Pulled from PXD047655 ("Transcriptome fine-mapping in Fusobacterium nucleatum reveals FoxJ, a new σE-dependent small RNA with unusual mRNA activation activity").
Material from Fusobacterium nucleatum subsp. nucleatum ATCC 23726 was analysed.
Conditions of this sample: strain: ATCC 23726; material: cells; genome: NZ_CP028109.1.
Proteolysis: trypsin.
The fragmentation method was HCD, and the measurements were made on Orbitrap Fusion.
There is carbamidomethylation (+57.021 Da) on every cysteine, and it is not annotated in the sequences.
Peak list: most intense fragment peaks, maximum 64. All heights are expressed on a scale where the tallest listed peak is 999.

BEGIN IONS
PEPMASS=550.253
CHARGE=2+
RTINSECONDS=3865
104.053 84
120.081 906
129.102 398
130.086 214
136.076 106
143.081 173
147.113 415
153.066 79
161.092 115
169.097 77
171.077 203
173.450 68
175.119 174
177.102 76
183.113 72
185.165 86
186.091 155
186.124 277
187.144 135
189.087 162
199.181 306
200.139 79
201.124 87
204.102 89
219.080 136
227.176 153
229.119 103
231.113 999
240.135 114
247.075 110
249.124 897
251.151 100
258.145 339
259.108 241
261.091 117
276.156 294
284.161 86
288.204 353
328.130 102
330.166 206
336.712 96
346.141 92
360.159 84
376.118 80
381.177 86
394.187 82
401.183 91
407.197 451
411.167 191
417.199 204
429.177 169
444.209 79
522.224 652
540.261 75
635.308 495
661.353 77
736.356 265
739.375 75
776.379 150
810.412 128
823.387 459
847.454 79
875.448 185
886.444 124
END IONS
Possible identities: {"EFSTLDMEK": 0.99}
PTMs: none; Bond coverage: 7 of 8; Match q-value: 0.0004; Neutral mass: 1098.491 Da; Residues the ladder does not order: E1-F2
Peak identities: 104.053 -> immonium M | 120.081 -> immonium F | 129.102 -> y1-H2O+ | 130.086 -> y1-NH3+ | 147.113 -> y1+ | 161.092 -> int. ST-CO | 171.077 -> int. ST-H2O | 189.087 -> int. ST | 201.124 -> int. LD-CO | 219.080 -> int. DM-CO | 229.119 -> int. LD | 247.075 -> int. DM | 249.124 -> a2+ | 258.145 -> y2-H2O+ | 259.108 -> b2-H2O+ | 261.091 -> int. ME | 276.156 -> y2+ | 330.166 -> int. TLD | 346.141 -> b3-H2O+ | 360.159 -> int. LDM | 376.118 -> int. DME | 407.197 -> y3+ | 417.199 -> int. STLD | 522.224 -> y4+ | 635.308 -> y5+ | 736.356 -> y6+ | 823.387 -> y7+